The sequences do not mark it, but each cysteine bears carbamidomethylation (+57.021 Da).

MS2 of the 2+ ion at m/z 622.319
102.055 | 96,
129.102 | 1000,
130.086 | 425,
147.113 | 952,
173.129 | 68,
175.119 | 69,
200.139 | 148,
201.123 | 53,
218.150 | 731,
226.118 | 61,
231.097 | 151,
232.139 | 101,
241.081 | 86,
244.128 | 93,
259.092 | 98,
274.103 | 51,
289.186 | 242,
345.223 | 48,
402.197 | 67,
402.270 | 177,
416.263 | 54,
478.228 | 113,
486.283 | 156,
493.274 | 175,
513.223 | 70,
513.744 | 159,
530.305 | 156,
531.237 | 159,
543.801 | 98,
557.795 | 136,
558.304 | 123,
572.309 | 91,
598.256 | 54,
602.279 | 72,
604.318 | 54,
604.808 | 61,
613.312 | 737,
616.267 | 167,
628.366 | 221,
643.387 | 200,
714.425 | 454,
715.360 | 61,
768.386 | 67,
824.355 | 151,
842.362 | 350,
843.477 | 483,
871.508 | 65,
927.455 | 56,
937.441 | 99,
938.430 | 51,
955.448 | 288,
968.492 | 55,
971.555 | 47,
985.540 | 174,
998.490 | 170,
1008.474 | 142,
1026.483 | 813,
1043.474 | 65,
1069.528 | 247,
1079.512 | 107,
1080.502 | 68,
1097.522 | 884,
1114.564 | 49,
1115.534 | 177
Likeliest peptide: EENSRPELAAK
Confidence: 0.99
Modifications: none | Formula: C51H86N16O20 | Monoisotopic mass: 1242.6204 Da | Bonds covered: 7 of 10 | Peptide ends: one end was not made by the enzyme
Peak annotations:
- y1, 147.113
- y2, 218.150
- y3, 289.186
- y4, 402.270
- y6, 628.366
- y9, 985.540
- y9^2, 493.274
- y10^2, 557.795
- b2, 259.092
- b5, 616.267
- b7, 842.362
- b8, 955.448
- b8^2, 478.228
- b9, 1026.483
- b9^2, 513.744
- b10, 1097.522
- y1-H2O, 129.102
- y1-NH3, 130.086
- y2-H2O, 200.139
- y2-NH3, 201.123
- b2-H2O, 241.081
- b5-H2O, 598.256
- b7-H2O, 824.355
- b8-H2O, 937.441
- b9-H2O, 1008.474
- b10-H2O, 1079.512
- b10-NH3, 1080.502
- a1, 102.055
- a2, 231.097
- a8, 927.455
- a9, 998.490
- a10, 1069.528
- prec-H2O^2, 613.312

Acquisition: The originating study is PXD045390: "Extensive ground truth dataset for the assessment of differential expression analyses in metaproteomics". FASP (pure cultures, matrix 1) or S-Trap (matrices 2, 3) lysis and tryptic digestion, C18 desalting; peptides mixed at defined ratios; 1 µg on 75 cm C18 nanoLC, 140 min gradient, Orbitrap Exploris 480 DDA top15. Enzyme used for proteolysis: trypsin. Acquisition details: instrument Orbitrap Exploris 480, fragmentation HCD.